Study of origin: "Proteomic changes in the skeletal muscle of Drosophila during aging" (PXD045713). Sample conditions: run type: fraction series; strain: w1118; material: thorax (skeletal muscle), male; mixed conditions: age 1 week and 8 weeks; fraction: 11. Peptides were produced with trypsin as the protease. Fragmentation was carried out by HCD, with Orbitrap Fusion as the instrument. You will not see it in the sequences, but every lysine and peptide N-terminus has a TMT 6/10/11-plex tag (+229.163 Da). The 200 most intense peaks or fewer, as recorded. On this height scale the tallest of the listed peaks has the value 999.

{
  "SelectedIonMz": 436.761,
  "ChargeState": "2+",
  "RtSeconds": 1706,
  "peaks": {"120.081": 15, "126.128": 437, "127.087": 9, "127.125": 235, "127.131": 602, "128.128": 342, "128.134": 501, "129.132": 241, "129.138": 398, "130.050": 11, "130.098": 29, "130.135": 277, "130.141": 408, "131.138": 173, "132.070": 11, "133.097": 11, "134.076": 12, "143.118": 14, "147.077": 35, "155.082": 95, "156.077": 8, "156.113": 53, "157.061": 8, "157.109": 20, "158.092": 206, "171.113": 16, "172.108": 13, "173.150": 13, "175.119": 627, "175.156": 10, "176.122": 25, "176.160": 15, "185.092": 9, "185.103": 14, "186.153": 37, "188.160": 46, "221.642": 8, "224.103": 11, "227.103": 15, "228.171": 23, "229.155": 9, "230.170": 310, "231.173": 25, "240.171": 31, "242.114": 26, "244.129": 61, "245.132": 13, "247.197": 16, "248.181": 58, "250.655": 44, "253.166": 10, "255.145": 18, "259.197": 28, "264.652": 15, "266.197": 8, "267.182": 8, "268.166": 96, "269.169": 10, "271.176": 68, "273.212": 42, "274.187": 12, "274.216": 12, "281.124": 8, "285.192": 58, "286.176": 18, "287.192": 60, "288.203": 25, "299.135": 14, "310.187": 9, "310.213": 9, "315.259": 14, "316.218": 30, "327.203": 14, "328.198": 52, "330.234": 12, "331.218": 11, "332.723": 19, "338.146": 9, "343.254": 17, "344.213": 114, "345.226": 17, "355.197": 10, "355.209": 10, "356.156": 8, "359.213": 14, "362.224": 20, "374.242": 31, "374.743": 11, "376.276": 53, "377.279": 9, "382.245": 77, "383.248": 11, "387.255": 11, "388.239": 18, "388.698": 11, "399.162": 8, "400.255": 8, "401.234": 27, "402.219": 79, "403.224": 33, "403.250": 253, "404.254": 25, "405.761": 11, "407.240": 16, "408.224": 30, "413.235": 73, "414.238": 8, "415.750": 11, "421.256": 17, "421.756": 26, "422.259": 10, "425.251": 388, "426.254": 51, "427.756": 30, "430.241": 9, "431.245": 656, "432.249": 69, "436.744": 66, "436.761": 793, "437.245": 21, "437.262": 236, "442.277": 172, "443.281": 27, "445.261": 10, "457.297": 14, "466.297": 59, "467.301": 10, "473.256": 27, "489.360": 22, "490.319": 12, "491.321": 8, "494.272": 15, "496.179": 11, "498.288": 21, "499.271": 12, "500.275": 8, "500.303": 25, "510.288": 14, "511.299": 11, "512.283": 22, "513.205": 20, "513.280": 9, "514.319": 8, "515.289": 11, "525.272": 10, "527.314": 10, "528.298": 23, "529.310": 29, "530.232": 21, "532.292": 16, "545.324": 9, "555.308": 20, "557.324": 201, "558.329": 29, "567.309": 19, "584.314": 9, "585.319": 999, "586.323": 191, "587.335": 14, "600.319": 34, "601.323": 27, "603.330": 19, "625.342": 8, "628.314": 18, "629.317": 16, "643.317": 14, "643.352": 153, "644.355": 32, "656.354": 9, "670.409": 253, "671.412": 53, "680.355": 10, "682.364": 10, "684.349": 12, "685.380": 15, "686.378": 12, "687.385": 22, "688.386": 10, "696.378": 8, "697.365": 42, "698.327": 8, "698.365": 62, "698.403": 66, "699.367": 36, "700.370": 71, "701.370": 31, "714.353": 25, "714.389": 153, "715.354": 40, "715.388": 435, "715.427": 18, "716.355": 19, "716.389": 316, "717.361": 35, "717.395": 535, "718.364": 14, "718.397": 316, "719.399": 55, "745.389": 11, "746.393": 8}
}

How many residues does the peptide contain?
It contains 7 residues.

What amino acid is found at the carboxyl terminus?
R (arginine).

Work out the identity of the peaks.
126.128: reporter, 127.087: int. PG-CO, 127.125: reporter, 127.131: reporter, 128.128: reporter, 128.134: reporter, 129.132: reporter, 129.138: reporter, 130.135: reporter, 130.141: reporter, 131.138: reporter, 143.118: int. GL-CO, 155.082: int. PG, 157.109: y1-H2O, 158.092: y1-NH3, 171.113: int. GL, 175.119: y1, 176.122: y1 13C, 185.092: int. SP, 221.642: y4^2, 224.103: int. GSP-H2O, 230.170: whole tag, 231.173: whole tag 13C, 242.114: int. GSP, 259.197: a1, 268.166: int. PGL, 269.169: int. PGL 13C, 271.176: y2-NH3, 287.192: b1, 288.203: y2, 299.135: int. GSPG, 316.218: a2, 328.198: y3-NH3, 344.213: b2, 345.226: y3, 355.197: int. SPGL, 403.250: a3, 404.254: a3 13C, 413.235: b3-H2O, 414.238: b3-H2O 13C, 425.251: y4-NH3, 426.254: y4-NH3 13C, 427.756: p-H2O^2, 431.245: b3, 432.249: b3 13C, 436.761: p^2, 437.262: p^2 13C, 442.277: y4, 443.281: y4 13C, 500.303: a4, 510.288: b4-H2O, 511.299: y5-H2O, 512.283: y5-NH3, 528.298: b4, 529.310: y5, 557.324: a5, 558.329: a5 13C, 567.309: b5-H2O, 585.319: b5, 586.323: b5 13C, 670.409: a6, 671.412: a6 13C, 698.403: b6

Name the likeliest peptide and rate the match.
GGSPGLR
Probability: 0.99